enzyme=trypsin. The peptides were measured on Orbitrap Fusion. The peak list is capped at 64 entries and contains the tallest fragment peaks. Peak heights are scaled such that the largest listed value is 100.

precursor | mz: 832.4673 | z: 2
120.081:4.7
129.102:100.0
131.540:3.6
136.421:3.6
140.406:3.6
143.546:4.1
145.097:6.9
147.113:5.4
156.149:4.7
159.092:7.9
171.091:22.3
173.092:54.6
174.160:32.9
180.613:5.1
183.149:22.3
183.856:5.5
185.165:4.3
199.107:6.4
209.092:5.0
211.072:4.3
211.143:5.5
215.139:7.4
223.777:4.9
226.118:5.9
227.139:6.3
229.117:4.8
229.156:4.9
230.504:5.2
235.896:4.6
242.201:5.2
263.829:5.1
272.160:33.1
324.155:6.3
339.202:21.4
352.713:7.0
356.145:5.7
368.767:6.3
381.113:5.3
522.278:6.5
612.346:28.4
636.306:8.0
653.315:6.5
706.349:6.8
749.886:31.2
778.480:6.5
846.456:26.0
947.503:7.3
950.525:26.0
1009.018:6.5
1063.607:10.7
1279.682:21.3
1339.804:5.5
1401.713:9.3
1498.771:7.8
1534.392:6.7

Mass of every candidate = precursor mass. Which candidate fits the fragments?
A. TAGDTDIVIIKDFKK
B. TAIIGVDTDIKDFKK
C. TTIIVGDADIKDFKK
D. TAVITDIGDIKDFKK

(D)
b and y ions matched to peaks: 3 for A, 3 for B, 2 for C and 7 for D.

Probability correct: 99%
Fragment assignments: F immonium = 120.081, y1-H2O = 129.102, a2 = 145.097, y1 = 147.113, b2 = 173.092, b3 = 272.160, y6 = 778.480, y8 = 950.525, y9 = 1063.607, y11 = 1279.682